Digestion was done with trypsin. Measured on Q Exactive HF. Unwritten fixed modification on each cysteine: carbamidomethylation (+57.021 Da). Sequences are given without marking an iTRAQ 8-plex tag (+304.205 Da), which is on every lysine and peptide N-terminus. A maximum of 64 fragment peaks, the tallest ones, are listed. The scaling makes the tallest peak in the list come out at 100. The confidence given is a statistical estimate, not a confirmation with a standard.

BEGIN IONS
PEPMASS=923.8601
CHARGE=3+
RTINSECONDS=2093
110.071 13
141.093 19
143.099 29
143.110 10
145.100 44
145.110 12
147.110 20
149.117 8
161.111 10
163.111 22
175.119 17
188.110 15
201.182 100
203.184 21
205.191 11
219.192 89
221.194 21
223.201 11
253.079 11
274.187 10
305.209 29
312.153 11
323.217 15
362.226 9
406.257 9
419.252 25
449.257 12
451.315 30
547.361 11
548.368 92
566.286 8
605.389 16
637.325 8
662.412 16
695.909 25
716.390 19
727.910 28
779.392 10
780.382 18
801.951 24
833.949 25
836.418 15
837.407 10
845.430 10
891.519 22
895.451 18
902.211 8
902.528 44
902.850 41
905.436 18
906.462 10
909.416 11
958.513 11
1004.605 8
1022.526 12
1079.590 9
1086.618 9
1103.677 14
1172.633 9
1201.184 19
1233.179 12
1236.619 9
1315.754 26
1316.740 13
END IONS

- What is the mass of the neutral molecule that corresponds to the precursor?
  It is 2768.558 Da, since (m/z − 1.00728) × 3 gives that value.

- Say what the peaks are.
  312.153 is internal PDV; 419.252 is b1+; 451.315 is y1+; 548.368 is y2+; 566.286 is b2+; 662.412 is y3+; 716.390 is b4-CH4SO+; 727.910 is b7++; 780.382 is b4+; 833.949 is b9++; 845.430 is b5-CH4SO+; 891.519 is y5+; 902.528 is parent-CH4SO+++; 909.416 is b5+; 958.513 is b6-CH4SO+; 1004.605 is y6+; 1022.526 is b6+; 1103.677 is y7+; 1315.754 is y9+

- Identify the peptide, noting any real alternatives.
  NM(ox)VDELKPDVITQNPK 99%

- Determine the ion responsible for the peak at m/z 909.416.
  The peak at m/z 909.416 is the ion b5+, which here means the first 5 residues (NMVDE), charge 1+.